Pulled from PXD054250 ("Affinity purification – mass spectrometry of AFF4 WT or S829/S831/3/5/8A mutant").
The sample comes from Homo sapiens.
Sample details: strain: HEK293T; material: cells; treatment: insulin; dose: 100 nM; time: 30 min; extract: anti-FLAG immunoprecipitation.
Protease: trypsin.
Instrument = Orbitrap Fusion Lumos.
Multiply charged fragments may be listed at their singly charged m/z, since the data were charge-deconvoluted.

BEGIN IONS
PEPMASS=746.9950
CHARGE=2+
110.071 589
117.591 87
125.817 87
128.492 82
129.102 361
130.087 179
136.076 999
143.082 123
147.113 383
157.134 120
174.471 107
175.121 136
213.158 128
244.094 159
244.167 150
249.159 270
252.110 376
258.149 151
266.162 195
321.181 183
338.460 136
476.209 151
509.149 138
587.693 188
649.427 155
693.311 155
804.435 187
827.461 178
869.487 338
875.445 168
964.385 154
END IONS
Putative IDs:
#1 KLELLVQPKLLAK | 0.60
Neutral mass: 1491.975 Da
Assigned peaks: y1-H2O+ at 129.102 | y1-NH3+ at 130.087 | y1+ at 147.113